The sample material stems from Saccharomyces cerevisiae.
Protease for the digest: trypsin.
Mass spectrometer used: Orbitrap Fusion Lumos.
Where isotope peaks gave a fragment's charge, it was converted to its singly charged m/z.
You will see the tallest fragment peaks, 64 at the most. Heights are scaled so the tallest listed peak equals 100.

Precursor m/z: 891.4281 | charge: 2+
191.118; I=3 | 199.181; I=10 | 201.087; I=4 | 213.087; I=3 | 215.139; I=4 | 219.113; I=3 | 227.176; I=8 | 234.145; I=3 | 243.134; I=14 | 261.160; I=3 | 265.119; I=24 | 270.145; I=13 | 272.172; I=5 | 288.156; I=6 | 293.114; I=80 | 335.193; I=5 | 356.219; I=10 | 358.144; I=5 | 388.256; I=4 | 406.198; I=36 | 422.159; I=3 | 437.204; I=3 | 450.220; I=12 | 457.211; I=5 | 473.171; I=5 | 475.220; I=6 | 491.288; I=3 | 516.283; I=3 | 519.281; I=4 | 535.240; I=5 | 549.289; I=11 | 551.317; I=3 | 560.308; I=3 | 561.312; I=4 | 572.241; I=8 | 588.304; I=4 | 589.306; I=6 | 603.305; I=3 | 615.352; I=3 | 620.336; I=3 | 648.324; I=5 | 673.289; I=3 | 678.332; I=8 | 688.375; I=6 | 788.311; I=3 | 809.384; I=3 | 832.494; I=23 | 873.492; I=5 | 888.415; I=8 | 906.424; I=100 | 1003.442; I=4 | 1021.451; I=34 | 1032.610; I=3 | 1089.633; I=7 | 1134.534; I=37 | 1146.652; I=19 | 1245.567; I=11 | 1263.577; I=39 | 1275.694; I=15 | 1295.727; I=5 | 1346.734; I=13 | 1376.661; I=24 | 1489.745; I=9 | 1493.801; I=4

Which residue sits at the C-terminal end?
Lysine (K)

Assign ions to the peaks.
y2 +SK: 234.15
y3 +T: 335.19
y4 +D: 450.22
y5 +V: 549.29
y6 +E: 678.33
y8 +PM: 906.42
y9 +D: 1021.45
y10 +L: 1134.53
y11 +E: 1263.58
y12 +L: 1376.66
y13 +L: 1489.75
b2 +YE: 293.11
b3 +L: 406.20
b4 +L: 519.28
b5 +E: 648.32
y8-H2O: 888.42
y9-H2O: 1003.44
y11-H2O: 1245.57
a2: 265.12
a4: 491.29
internal LL-CO: 199.18
internal DP: 213.09
internal EL-CO: 215.14
internal LL: 227.18
internal EL: 243.13
internal ELL: 356.22
internal PME: 358.14
internal LDPM: 457.21
internal DPME: 473.17
internal PMEVD: 572.24
internal PMEVDT: 673.29

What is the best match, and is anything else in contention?
YELLELDPMEVDTSK (99%)

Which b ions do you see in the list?
b2, b3, b4 and b5.

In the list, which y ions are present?
y2, y3, y4, y5, y6, y8, y9, y10, y11, y12 and y13.

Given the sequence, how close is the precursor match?
The computed m/z is 891.4293; the error is therefore -1.4 ppm.

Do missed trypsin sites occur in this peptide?
None.